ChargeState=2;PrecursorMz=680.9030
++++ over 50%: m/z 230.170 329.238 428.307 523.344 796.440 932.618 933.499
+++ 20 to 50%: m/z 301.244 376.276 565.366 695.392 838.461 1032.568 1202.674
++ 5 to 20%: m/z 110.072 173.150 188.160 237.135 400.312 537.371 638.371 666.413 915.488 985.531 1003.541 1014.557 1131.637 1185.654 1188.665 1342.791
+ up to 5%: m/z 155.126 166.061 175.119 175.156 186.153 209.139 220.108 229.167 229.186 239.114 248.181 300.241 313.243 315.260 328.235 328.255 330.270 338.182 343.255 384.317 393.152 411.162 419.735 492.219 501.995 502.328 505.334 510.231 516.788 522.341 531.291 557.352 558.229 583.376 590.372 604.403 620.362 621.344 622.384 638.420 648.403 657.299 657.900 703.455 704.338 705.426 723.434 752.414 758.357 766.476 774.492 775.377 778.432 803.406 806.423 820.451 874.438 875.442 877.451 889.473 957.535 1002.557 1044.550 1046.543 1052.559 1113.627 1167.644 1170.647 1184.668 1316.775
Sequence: [TMT6plex]-VVHTGDFK[TMT6plex]
Assignment confidence: 99%
PTMs: a TMT 6/10/11-plex tag on the N-terminus and a TMT 6/10/11-plex tag on K8
Formula: C57[13C]8H103N13[15N]2O16
Calculated monoisotopic mass: 1359.7916 Da
Error: -0.1 ppm
Bond coverage: 7 of 7
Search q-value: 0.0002
Protein match: Ribonuclease J 1 (rnj1, Q99V09)
Taxon: Staphylococcus aureus
Order taken from the database: none
Ion assignments: 230.170 [whole tag], 329.238 [b1], 523.344 [y2], 428.307 [b2], 933.499 [y6], 796.440 [y5], 301.244 [a1], 695.392 [y4], 1032.568 [y7], 838.461 [b6], 565.366 [b3], 376.276 [y1], 915.488 [y6-H2O], 537.371 [a3], 400.312 [a2], 110.072 [imm(H)], 237.135 [int VH], 666.413 [b4], 638.371 [y3], 1014.557 [y7-H2O], 985.531 [b7], 239.114 [int HT], 516.788 [y7^2+], 411.162 [int HTGD], 723.434 [b5], 638.420 [a4], 778.432 [y5-H2O], 820.451 [b6-H2O], 338.182 [int VHT], 648.403 [b4-H2O], 957.535 [a7], 209.139 [int VH-CO], 620.362 [y3-H2O], 419.735 [b6^2+], 505.334 [y2-H2O], 705.426 [b5-H2O], 621.344 [y3-NH3]

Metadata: Material from Staphylococcus aureus was analysed. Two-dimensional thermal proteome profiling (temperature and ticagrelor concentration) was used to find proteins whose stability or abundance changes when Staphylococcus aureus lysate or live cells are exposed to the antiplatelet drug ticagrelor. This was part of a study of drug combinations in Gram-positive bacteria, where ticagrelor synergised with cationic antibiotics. Recorded for this sample: tmt mix: ticagrelor doses and temperatures (2D thermal proteome profiling). Cleaved with trypsin. The instrument in this experiment was Q Exactive.